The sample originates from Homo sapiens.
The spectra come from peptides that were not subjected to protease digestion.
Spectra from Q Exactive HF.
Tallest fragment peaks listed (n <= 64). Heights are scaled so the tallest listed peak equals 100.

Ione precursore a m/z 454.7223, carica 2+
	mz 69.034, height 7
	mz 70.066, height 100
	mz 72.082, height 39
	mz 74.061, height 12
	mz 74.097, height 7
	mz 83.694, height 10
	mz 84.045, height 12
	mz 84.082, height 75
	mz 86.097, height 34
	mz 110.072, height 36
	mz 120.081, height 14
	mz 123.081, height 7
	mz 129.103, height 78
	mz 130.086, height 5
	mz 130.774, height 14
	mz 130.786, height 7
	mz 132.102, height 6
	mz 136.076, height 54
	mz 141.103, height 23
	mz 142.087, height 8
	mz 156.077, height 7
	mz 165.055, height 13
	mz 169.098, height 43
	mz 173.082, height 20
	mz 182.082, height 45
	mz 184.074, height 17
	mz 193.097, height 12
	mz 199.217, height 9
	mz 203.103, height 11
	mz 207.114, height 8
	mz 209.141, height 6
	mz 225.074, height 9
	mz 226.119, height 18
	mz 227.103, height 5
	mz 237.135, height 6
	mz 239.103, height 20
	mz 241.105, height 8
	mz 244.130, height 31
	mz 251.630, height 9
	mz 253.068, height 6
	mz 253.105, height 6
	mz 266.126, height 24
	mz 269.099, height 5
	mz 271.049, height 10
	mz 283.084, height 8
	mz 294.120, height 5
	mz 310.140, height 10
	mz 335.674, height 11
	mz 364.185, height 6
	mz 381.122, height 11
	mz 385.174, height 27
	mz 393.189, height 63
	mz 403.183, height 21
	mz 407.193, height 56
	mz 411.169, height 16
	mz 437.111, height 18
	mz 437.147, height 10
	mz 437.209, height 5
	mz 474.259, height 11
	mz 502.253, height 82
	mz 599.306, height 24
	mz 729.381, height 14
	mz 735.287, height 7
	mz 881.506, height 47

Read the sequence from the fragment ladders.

The uncharged mass of the precursor at m/z 454.7223 (2+) is 907.430 Da.

With water plus a proton (19.018) as the starting point, the y ladder from the C-terminus reads:
y1 182.082: +163.064 = Y
y2 239.103: +57.021 = G
y3 310.140: +71.037 = A
y4 407.193: +97.053 = P
Delta (MH+ - last y): 501.24 = residues not identified by this step

b series, N-terminal residue first, counted from a proton (1.007):
b2 266.126: +265.119 = perhaps H + Q (order unknown)
b3 403.183: +137.057 = H
b4 502.253: +99.070 = V
b5 599.306: +97.053 = P
The last b ion falls 291.12 short of MH+ minus water, which corresponds to perhaps Q + Y (order unknown)

What the steps support is (265.119 Da)HVPAGY; they leave the rest open.

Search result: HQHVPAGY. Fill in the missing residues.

The gap of 265.119 is HQ, calculated 265.117.
Total: 907.430 Da calculated, 907.430 Da from the precursor.

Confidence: confident
Assignments: [(70.066, "imm P"), (72.082, "imm V"), (84.045, "imm Q-17"), (110.072, "imm H"), (136.076, "imm Y"), (141.103, "int(PA-28)"), (169.098, "int(PA)"), (182.082, "y1"), (209.141, "int(HV-28)"), (226.119, "int(PAG)"), (237.135, "int(HV)"), (239.103, "y2"), (251.630, "b4^2"), (266.126, "b2"), (310.140, "y3"), (335.674, "b6^2"), (364.185, "b7^2"), (385.174, "b3-18"), (403.183, "b3"), (407.193, "y4"), (474.259, "a4"), (502.253, "b4"), (599.306, "b5")]